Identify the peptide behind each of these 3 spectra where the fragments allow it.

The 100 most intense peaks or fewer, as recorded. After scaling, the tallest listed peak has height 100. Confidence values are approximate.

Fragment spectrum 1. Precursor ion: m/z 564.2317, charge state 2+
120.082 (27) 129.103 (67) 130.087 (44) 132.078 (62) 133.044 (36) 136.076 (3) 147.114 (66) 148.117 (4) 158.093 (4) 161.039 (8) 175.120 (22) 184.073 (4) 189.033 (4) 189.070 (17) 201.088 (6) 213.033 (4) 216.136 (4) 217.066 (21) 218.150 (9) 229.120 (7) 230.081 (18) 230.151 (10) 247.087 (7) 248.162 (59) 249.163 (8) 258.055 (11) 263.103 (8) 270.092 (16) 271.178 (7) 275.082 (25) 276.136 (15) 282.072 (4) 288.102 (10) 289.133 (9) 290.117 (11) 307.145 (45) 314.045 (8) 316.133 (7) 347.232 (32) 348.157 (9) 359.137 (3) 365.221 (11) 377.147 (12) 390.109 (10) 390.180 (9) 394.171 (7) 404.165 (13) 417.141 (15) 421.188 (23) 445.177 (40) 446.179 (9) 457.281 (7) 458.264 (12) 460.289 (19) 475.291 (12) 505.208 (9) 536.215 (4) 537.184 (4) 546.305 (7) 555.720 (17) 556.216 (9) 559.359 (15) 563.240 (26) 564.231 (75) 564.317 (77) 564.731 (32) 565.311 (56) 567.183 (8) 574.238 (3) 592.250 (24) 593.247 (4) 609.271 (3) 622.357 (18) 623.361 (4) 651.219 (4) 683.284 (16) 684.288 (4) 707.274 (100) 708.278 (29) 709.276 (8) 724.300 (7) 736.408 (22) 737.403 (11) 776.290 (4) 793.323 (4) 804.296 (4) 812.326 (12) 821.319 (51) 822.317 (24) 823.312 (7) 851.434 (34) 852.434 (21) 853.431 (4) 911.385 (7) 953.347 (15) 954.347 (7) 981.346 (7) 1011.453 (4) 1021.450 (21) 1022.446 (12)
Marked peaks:
147.114,y1 +K
307.145,y2 +C(cam)
421.188,y3 +N
536.215,y4 +D
683.284,y5 +F
812.326,y6 +E
911.385,y7 +V
217.066,b2 +M(ox)S(-h2o)
316.133,b3 +V
445.177,b4 +E
592.250,b5 +F
707.274,b6 +D
821.319,b7 +N
981.346,b8 +C(cam)
129.103,y1-18
130.087,y1-17
289.133,y2-18
290.117,y2-17
404.165,y3-17
574.238,b5-18
804.296,b7-17
189.070,a2
793.323,a7
953.347,a8
555.720,parent-17^2+
564.231,parent^2+
229.120,int VE
247.087,int NC(cam)-28
263.103,int FD
275.082,int NC(cam)
377.147,int FDN
390.109,int DNC(cam)
120.082,imm. F
133.044,imm. C(cam)
148.117,y1 M+1
446.179,b4 M+1
564.731,parent^2+ M+1
684.288,y5 M+1
708.278,b6 M+1
709.276,b6 M+2
822.317,b7 M+1
954.347,a8 M+1
Peptide call: M(ox)S(-h2o)VEFDNC(cam)K - probable, 90%
Modifications: oxidation on M1, dehydration on S2 and carbamidomethylation on C8 | Elemental formula: C46H70N12O17S2 | Mass error: +5.8 ppm | Observed mass: 1126.449 Da

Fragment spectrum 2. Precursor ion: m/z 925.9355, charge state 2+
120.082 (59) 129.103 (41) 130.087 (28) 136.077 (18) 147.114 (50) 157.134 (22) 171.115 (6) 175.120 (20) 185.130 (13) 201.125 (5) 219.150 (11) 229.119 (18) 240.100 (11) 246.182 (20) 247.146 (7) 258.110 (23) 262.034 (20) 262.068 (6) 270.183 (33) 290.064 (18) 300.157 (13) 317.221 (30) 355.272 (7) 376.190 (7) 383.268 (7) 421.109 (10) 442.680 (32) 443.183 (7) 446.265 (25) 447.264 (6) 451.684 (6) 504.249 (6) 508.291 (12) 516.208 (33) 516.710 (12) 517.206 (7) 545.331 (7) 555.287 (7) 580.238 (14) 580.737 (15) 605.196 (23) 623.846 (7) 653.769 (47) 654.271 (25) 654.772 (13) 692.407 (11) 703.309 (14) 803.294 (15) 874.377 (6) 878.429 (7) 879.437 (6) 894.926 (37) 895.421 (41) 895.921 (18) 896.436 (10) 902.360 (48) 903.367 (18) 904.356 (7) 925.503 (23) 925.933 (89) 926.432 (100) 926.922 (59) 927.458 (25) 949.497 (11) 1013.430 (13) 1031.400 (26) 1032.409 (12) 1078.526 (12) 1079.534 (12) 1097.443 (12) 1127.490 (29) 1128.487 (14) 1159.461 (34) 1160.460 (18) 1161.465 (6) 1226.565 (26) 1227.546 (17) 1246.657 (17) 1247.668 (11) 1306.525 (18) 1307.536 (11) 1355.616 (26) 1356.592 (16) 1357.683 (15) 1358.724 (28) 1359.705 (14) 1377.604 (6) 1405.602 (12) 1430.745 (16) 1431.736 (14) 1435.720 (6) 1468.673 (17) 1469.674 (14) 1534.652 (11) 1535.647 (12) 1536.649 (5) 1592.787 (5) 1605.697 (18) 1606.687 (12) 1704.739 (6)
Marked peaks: no ion series assigned
Peptide call: no confident match
Observed mass: 1849.856 Da

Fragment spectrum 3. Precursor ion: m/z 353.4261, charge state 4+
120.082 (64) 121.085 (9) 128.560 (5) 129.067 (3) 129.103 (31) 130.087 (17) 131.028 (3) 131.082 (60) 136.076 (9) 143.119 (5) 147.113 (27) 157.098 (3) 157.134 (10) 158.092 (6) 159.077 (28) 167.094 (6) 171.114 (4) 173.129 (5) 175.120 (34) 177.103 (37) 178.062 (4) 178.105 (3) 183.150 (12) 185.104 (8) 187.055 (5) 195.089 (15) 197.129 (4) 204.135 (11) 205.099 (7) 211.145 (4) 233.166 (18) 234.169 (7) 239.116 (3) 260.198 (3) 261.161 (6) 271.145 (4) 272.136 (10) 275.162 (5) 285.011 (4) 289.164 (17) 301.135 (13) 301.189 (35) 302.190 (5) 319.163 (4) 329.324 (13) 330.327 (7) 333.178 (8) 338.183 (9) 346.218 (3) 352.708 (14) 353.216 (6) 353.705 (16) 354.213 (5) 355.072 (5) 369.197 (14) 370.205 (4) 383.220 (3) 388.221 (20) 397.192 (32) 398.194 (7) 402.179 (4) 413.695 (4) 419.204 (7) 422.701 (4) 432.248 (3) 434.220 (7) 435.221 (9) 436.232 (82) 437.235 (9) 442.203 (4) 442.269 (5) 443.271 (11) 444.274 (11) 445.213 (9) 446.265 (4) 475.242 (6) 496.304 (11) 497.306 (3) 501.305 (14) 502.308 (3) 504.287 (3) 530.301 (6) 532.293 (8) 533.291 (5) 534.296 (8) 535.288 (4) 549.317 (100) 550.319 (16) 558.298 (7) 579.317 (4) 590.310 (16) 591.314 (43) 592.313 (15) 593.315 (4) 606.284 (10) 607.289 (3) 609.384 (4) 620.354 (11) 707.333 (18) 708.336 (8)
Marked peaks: no ion series assigned
Peptide call: no peptide assigned
Observed mass: 1409.675 Da

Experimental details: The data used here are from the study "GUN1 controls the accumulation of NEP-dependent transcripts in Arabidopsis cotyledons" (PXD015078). The sample material stems from Arabidopsis thaliana. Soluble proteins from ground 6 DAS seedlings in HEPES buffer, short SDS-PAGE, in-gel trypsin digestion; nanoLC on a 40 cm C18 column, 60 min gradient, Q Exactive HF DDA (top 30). The proteins had been digested by trypsin.